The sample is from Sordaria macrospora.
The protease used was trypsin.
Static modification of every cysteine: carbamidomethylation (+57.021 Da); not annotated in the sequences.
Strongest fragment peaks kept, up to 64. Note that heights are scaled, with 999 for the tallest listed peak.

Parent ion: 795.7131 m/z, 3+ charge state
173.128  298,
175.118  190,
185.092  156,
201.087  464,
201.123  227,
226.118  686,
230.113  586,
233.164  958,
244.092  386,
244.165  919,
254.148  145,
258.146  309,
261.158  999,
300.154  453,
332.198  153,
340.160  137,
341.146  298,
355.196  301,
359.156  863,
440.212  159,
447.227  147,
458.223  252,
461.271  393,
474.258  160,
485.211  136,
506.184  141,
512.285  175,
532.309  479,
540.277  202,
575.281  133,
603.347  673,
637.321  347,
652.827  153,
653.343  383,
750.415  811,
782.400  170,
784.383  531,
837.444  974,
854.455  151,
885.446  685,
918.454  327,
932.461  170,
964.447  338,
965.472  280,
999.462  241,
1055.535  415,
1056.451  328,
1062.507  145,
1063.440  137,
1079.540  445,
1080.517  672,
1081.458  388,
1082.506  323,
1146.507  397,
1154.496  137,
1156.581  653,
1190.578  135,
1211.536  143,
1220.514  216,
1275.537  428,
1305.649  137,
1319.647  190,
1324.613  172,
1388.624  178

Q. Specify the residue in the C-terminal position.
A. Lysine (K)

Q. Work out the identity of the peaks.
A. [(230.11, "b3"), (244.17, "y2"), (300.15, "int(AEV)"), (341.15, "b4-H2O"), (355.20, "y3-H2O"), (359.16, "b4"), (440.21, "b5-H2O"), (458.22, "b5"), (474.26, "y4"), (637.32, "y5"), (784.38, "y6"), (885.45, "y7"), (932.46, "y18-CH4SO²⁺"), (964.45, "y18²⁺"), (999.46, "y8"), (1082.51, "y9-CH4SO"), (1146.51, "y9"), (1275.54, "y10"), (1388.62, "y11")]

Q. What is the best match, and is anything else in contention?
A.
1) SAAEVPSGAGGLLEM(ox)NTFYTEPK, probability 99%